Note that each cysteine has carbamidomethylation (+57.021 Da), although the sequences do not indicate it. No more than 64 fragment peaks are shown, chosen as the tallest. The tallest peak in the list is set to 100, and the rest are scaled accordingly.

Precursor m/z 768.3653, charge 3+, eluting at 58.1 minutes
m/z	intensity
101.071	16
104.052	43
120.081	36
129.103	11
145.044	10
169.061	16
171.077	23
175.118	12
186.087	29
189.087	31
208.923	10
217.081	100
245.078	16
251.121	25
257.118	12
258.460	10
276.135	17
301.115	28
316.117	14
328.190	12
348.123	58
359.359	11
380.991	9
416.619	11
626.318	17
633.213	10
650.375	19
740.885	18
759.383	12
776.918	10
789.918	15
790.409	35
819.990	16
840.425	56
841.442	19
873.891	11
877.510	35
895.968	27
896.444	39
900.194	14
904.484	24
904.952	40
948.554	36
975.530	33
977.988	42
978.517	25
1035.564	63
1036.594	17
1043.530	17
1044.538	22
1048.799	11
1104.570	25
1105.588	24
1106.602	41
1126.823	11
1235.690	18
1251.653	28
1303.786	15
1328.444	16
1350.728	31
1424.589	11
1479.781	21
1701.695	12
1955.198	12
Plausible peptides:
1) TDMFQTVDLFEGKDMAAVQR isolated at M+1 (90%)
Formula: C99H156N26O33S2; Calculated monoisotopic mass: 2301.0770 Da; Bonds covered: 5 of 19; Source protein: Transgelin (TAGLN, Q01995); Organism: Homo sapiens
Peaks accounted for: 175.118 [y1] | 626.318 [y11^2] | 840.425 [y15^2] | 977.988 [y17^2] | 217.081 [b2] | 348.123 [b3] | 189.087 [a2] | 101.071 [imm Q] | 104.052 [imm M] | 120.081 [imm F]

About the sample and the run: Origin (species): Homo sapiens. Proteins were proteolysed with trypsin. Note that fragmentation was by HCD.